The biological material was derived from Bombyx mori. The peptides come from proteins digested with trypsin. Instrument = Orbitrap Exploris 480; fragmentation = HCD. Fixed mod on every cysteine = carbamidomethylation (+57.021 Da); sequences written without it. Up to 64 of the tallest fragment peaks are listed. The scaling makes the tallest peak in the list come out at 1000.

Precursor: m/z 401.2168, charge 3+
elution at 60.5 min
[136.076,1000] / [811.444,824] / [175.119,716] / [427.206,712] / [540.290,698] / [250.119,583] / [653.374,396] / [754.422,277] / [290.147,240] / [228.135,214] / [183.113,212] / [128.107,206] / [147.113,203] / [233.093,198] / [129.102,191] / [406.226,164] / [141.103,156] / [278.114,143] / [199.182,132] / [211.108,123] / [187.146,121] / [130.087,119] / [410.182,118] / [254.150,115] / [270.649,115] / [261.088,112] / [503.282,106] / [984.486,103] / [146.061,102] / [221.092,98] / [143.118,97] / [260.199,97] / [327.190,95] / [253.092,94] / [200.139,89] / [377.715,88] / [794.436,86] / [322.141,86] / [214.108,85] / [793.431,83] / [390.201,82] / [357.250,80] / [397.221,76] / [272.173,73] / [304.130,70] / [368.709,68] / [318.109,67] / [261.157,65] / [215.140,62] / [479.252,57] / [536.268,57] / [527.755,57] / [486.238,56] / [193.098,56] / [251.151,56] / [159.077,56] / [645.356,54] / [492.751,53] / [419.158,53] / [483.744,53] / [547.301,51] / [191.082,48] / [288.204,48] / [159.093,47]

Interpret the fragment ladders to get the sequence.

The precursor, m/z 401.2168 with charge state 3+, has neutral mass 1200.629 Da.

With water plus a proton (19.018) as the starting point, the y ladder from the C-terminus reads:
y1 175.119: +156.101 = R
y2 290.147: +115.028 = D
y3 427.206: +137.059 = H
y4 540.290: +113.084 = L/I
y5 653.374: +113.084 = L/I
y6 754.422: +101.048 = T
y7 811.444: +57.022 = G
Delta (MH+ - last y): 390.19 = a stretch that the mass alone does not identify

Putting the steps together: (390.19 Da)GTLLHDR. This is not a full sequence. L stands for leucine or isoleucine, which have the same mass.

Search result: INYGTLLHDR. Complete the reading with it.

390.19: INY, 390.190 by calculation
The peptide's calculated mass is 1200.625 Da.

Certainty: 99%
What each peak is:
175.119,y1
290.147,y2
427.206,y3
214.108,y3^2
540.290,y4
270.649,y4^2
653.374,y5
327.190,y5^2
754.422,y6
377.715,y6^2
811.444,y7
406.226,y7^2
228.135,b2
410.182,y3-NH3
368.709,y6-H2O^2
793.431,y7-H2O
397.221,y7-H2O^2
536.268,y9-NH3^2
211.108,b2-NH3
200.139,a2
159.077,int. GT
187.146,int. TL-CO
193.098,int. YG-CO
215.140,int. TL
221.092,int. YG
250.119,int. NY-CO
251.151,int. LH
253.092,int. HD
278.114,int. NY
304.130,int. YGT-H2O
322.141,int. YGT
136.076,Y immonium